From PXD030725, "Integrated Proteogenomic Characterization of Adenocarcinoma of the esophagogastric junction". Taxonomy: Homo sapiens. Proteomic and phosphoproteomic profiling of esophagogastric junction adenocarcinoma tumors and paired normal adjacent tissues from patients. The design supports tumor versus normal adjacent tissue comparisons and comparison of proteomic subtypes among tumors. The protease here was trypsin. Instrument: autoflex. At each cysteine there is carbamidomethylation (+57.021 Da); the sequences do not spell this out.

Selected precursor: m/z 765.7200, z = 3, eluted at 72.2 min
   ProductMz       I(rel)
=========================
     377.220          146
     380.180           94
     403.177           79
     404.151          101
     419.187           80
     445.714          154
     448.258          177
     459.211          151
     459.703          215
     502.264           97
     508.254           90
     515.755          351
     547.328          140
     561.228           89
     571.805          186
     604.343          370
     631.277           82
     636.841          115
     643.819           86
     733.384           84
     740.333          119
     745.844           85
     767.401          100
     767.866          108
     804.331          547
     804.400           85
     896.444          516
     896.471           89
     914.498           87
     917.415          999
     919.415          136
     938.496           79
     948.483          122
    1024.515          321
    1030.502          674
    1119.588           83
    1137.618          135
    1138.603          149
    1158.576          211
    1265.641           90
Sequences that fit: {"M[+15.9949]LHYQDLLQLQYEGVAVMK": "95%"}
Molecular formula: C103H163N25O30S2
Calculated mass: 2294.1439 Da
Mass error: -2.5 ppm
Bond coverage: 11 of 18
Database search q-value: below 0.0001
Source protein: Ras GTPase-activating-like protein IQGAP1 (IQGAP1, P46940)
Taxon: Homo sapiens
Peak annotations:
ion	m/z
y3	377.220
b3-H2O	380.180
y4	448.258
b7 2+	459.211
b8 2+	515.755
y5	547.328
y6	604.343
y7	733.384
b6-CH4SO	740.333
b6	804.331
y8	896.444
b7	917.415
y9	1024.515
b8	1030.502
y10-H2O	1119.588
y10	1137.618
b9	1158.576
y11	1265.641